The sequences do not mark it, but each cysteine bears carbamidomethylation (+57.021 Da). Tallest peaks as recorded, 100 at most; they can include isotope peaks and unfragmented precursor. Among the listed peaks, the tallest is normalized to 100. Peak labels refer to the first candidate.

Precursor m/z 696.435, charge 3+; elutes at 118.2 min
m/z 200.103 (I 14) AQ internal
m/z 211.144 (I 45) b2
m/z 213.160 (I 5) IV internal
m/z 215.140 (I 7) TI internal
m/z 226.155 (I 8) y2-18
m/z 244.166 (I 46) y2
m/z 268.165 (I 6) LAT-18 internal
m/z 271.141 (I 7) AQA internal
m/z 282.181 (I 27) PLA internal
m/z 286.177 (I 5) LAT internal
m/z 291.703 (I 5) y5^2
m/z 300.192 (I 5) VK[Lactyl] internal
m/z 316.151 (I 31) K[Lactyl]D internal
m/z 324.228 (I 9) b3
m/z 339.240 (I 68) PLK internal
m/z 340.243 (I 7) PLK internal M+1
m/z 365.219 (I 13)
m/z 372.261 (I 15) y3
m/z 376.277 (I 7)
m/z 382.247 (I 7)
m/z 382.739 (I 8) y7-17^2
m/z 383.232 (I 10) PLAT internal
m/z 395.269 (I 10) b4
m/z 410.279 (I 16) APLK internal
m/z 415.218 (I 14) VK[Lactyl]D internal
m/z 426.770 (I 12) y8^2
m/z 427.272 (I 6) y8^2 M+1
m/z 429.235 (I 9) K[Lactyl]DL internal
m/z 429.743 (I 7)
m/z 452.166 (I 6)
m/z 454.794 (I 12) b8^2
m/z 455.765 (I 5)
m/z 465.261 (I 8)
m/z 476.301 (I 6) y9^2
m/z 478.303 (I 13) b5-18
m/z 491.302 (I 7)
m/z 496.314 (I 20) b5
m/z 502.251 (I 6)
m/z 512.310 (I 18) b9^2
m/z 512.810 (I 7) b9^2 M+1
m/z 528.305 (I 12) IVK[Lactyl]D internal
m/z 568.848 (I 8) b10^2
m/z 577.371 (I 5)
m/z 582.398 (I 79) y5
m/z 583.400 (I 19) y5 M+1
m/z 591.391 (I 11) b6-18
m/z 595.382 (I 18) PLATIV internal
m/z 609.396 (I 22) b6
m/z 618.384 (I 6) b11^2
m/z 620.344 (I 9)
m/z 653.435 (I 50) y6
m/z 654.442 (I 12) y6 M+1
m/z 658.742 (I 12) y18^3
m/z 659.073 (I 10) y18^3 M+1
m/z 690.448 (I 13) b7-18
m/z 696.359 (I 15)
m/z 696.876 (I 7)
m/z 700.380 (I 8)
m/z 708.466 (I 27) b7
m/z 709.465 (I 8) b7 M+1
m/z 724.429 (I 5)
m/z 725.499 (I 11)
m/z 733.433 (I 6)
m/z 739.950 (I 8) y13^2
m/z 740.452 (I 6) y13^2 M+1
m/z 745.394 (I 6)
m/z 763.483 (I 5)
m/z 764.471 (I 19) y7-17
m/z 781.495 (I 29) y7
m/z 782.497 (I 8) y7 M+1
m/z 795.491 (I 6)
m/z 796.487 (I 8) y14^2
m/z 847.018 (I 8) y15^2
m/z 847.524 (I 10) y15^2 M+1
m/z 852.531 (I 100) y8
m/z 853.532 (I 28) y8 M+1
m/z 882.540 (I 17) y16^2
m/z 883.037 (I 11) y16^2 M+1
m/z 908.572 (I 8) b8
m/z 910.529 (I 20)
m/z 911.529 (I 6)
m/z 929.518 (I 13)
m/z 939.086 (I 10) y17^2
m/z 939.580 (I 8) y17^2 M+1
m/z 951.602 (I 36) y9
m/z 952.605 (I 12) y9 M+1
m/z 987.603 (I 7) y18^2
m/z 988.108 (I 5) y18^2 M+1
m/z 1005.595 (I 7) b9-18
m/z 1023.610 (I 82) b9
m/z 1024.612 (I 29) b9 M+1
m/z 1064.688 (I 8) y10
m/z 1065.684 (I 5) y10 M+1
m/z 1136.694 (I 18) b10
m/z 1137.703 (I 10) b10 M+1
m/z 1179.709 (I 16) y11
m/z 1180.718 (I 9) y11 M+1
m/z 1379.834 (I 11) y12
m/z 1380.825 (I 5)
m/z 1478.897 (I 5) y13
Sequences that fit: {"LPLATIVK[Lactyl]DLVAQAPLKPK": 0.65}
Neutral mass: 2086.283 Da

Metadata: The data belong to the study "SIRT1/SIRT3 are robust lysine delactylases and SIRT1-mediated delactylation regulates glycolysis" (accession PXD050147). The sample was taken from Homo sapiens. Sample conditions: strain: HepG2; material: cells; health: hepatoblastoma; genotype: SIRT1 knockout; extract: lysine lactylation peptide enrichment (pan anti-Kla). Proteins were digested with trypsin. Mass spectrometer: Q Exactive HF. Fragmentation method: HCD.